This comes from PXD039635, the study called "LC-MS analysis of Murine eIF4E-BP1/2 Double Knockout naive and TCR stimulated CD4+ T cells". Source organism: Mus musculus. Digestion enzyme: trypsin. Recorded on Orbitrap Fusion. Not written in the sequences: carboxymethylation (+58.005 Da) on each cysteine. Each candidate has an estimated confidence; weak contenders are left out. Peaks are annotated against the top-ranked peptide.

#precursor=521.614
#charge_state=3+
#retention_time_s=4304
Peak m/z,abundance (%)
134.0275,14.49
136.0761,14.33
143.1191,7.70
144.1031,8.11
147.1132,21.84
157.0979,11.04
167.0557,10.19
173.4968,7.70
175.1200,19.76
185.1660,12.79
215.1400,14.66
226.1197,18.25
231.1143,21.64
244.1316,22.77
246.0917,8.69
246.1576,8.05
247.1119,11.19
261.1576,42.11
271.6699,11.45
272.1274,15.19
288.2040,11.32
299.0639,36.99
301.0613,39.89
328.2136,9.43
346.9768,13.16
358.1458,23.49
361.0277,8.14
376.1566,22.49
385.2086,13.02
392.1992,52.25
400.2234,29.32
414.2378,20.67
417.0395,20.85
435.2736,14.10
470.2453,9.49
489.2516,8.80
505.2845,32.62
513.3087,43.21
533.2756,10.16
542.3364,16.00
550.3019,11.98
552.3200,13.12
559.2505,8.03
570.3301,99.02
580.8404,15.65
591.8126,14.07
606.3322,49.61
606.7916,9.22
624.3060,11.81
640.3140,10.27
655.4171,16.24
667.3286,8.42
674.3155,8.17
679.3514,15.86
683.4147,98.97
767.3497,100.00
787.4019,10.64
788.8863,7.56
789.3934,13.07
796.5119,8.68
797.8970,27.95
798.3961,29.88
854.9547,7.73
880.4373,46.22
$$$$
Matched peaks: 147.11 (y1 +K); 261.16 (y2 +N); 392.20 (y3 +M); 505.28 (y4 +L); 606.33 (y5 +T); 767.35 (y6 +C); 880.44 (y7 +L); 414.24 (b4); 570.33 (b6 +GV); 683.41 (b7 +I); 244.13 (y2-NH3); 624.31 (y11-NH3++); 552.32 (b6-H2O); 143.12 (a2); 542.34 (a6); 655.42 (a7); 157.10 (int GV); 215.14 (int TL); 246.09 (int MN); 272.13 (int DGV); 358.15 (int LCT-H2O); 376.16 (int LCT); 385.21 (int DGVI); 400.22 (int KDGV)
Suggested sequence: GLKDGVILCTLMNK - 99%
Modifications: only the fixed ones; Molecular formula: C67H119N17O21S2; Calculated mass: 1561.8208 Da; Intensity explained: 57%; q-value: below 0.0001; Taxon: Mus musculus; Neutral mass: 1561.820 Da; Order taken from the database: G1-D4, G5-V6